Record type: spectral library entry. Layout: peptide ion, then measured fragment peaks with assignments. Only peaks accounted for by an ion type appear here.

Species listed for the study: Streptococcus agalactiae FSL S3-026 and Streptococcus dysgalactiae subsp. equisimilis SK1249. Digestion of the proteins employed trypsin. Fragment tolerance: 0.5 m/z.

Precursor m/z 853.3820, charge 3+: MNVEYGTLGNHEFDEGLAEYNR
345.19	12	b3
452.25	13	y3
474.14	10	b4
581.23	26	y4
637.30	12	b5
652.30	53	y5
653.30	17	y5 M+1
797.36	15	y13++
804.36	23	b14++ or y7-H2O
822.19	29	y7
823.32	13	y7 M+1
826.12	37	y14++
882.68	18	y15++
897.55	21	b16++
933.28	18	y16++ or y8-H2O
951.54	14	y8
953.80	35	b17++
961.66	82	y17++
989.68	24	b18++
1043.15	87	y18++
1054.18	19	b19++
1066.51	10	y9
1107.73	99	y19++
1135.76	13	b20++
1157.31	100	y20++
1213.97	14	y21++
Match probability: 0.99

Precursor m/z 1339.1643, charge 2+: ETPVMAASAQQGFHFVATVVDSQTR
491.24	100	y4
492.33	25	y4 M+1
606.33	24	y5
705.49	41	y6
804.53	25	y7
905.47	49	y8
906.56	20	y8 M+1
976.50	74	y9
977.48	38	y9 M+1
1025.24	16	y19++
1060.82	21	y20++
1075.59	50	y10
1076.59	38	y10 M+1
1222.65	65	y11
1223.91	89	y23++
1274.72	29	y24++
1359.74	58	y12
1360.75	41	y12 M+1
1455.66	27	b14
1456.69	23	b14 M+1
1563.79	55	y14
1564.84	42	y14 M+1
1602.77	22	b15
1683.83	17	b16-H2O
1691.80	24	y15
1692.87	25	y15 M+1
1701.86	16	b16
1819.96	20	y16
1820.92	25	y16 M+1
1891.03	20	y17
1977.99	22	y18
Match probability: 0.99

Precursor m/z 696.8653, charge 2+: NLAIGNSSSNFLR
211.01	7	b2-NH3
228.08	20	b2
288.14	8	y2
299.10	48	b3
412.24	36	b4
413.26	7	b4 M+1
435.30	9	y3
469.34	10	b5
547.98	9	y10++
549.28	9	y4
566.29	6	b6-NH3
583.51	58	y11++
636.36	19	y5
637.54	6	y5 M+1
670.24	16	b7
688.04	33	precursor-H2O++
723.40	18	y6
724.48	9	y6 M+1
810.45	20	y7
811.56	10	y7 M+1
924.45	18	y8
925.41	9	y8 M+1
958.48	6	b10
964.47	17	y9-NH3
965.51	7	y9-NH3 M+1
981.49	100	y9
982.47	56	y9 M+1
1077.50	9	y10-NH3 or a11
1094.54	46	y10
1095.57	26	y10 M+1
1105.57	8	b11
1165.66	22	y11
1166.61	12	y11 M+1
1218.56	13	b12
Match probability: 0.99

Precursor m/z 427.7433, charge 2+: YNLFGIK
147.03	6	y1
261.05	13	b2-NH3
278.06	59	b2
317.19	14	y3
391.15	15	b3
392.23	4	b3 M+1
464.29	29	y4
465.30	9	y4 M+1
538.29	6	b4
539.36	2	b4 M+1
577.37	100	y5
578.35	41	y5 M+1
674.32	4	y6-NH3
691.41	30	y6
692.43	14	y6 M+1
708.37	8	b6
709.45	3	b6 M+1
Match probability: 0.98